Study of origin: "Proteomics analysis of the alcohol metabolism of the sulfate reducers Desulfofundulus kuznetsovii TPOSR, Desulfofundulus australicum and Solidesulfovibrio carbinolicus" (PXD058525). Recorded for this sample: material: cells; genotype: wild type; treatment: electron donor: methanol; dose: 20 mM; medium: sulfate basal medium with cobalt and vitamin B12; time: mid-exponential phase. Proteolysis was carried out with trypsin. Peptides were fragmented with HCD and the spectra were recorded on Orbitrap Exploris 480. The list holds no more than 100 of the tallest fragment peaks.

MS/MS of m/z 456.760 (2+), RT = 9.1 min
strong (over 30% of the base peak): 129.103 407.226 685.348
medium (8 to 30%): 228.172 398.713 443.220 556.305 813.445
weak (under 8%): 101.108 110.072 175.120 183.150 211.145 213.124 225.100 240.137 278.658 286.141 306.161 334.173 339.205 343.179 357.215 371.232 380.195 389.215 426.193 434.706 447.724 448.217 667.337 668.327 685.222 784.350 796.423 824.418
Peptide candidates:
1) VKELHMR	99%
Formula: C39H69N13O10S | Theoretical neutral mass: 911.5011 Da | Matched intensity: 71% | Cleavages seen: 6 of 6 | From protein: Glucose-6-phosphate isomerase (pgi, A0A4P6HNT4) | Position in protein: 20-26 | Precursor neutral mass: 911.505 Da | Residues whose order the peaks leave open: none
Peak labels:
175.120: y1
306.161: y2
443.220: y3
556.305: y4
278.658: y4 2+
685.348: y5
343.179: y5 2+
813.445: y6
407.226: y6 2+
228.172: b2
357.215: b3
426.193: y3-NH3
667.337: y5-H2O
668.327: y5-NH3
334.173: y5-H2O 2+
796.423: y6-NH3
398.713: y6-NH3 2+
211.145: b2-NH3
339.205: b3-H2O
371.232: internal KEL
380.195: internal ELH
101.108: imm(K)
110.072: imm(H)